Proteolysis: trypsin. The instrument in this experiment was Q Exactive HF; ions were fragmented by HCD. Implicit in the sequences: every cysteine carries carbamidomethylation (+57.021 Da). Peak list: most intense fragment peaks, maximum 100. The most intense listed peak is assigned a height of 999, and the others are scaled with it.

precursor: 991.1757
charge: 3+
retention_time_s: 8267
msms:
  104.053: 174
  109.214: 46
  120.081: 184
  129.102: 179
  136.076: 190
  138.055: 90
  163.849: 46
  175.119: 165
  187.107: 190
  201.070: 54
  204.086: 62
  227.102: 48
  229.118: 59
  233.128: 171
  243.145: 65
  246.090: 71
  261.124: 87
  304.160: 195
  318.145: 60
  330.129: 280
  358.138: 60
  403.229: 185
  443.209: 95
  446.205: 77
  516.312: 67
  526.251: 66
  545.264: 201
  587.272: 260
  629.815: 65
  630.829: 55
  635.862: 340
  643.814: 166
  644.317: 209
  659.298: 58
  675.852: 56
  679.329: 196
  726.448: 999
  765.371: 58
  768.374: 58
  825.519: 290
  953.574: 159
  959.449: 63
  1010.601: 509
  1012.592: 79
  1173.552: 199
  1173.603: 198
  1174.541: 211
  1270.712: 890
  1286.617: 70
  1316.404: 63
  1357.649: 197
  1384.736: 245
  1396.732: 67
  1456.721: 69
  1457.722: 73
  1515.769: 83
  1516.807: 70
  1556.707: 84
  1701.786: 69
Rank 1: DVDLFNKPEDIAVMNPYGQVPILVER (very strong, 99%)
PTMs: none
Formula: C134H211N33O41S
Monoisotopic mass: 2970.5161 Da
Intensity explained: 79%
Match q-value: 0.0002
Residues the ladder does not order: D1-D3, F5-D10, P16-Y17, P21-I22
Peak identities: 175.12 (y1) | 304.16 (y2) | 403.23 (y3) | 516.31 (y4) | 726.45 (y6) | 825.52 (y7) | 953.57 (y8) | 1010.60 (y9) | 1270.71 (y11) | 635.86 (y11++) | 1384.74 (y12) | 1515.77 (y13) | 330.13 (b3) | 443.21 (b4) | 1173.55 (b10) | 587.27 (b10++) | 1286.62 (b11) | 643.81 (b11++) | 1357.65 (b12) | 679.33 (b12++) | 1456.72 (b13) | 1701.79 (b15) | 187.11 (a2) | 227.10 (internal-PE) | 229.12 (internal-DL) | 233.13 (internal-PY-CO) | 243.15 (internal-NK) | 246.09 (internal-MN) | 261.12 (internal-PY) | 318.15 (internal-PYG) | 446.21 (internal-PYGQ) | 526.25 (internal-PEDIA) | 104.05 (immonium M) | 120.08 (immonium F) | 136.08 (immonium Y) | 644.32 (b11++ isotope) | 1457.72 (b13 isotope)